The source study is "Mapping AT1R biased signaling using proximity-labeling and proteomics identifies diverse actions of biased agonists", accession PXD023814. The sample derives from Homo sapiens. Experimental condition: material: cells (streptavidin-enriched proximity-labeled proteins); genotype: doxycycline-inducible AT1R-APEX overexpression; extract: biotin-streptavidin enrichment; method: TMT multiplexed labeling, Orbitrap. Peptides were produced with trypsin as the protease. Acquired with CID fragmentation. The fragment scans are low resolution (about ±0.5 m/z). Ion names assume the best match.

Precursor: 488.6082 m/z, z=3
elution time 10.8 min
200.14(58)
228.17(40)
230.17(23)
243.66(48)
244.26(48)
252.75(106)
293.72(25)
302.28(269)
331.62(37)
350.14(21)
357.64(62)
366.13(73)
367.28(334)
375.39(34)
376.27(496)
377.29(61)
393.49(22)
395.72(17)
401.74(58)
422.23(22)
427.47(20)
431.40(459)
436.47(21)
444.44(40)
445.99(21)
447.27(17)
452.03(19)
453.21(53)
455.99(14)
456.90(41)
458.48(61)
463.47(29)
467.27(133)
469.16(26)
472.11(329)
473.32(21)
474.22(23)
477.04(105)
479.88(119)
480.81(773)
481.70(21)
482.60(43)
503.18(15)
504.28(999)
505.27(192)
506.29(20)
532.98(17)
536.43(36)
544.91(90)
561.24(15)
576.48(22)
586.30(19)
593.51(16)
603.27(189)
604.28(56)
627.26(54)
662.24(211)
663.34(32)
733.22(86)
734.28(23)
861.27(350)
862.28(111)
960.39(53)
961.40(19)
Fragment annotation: 376.27 y1 +K(+229.16) | 504.28 y2 +Q | 252.75 y2++ | 603.27 y3 +V | 302.28 y3++ | 366.13 y4++ +Q | 401.74 y5++ +A | 662.24 b4 | 331.62 b4++ | 733.22 b5 +A | 367.28 b5++ | 861.27 b6 +Q | 431.40 b6++ | 960.39 b7 +V | 480.81 b7++ | 544.91 b8++ +Q | 377.29 y1 13C | 505.27 y2 13C | 604.28 y3 13C | 663.34 b4 13C | 734.28 b5 13C | 862.28 b6 13C | 961.40 b7 13C
Match: (+229.16)-ESSEAQVQK(+229.16), secure, 99%
Elemental formula: C56[13C]8H108N14[15N]2O22
Monoisotopic mass: 1462.8033 Da
Intensity explained: 74%
Bond coverage: 5 of 8
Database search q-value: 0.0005
Protein match: Protein PRRC2C (PRRC2C, Q9Y520)
Protein positions: 865-873
Measured neutral mass: 1462.803 Da
Order taken from the database: E1-E4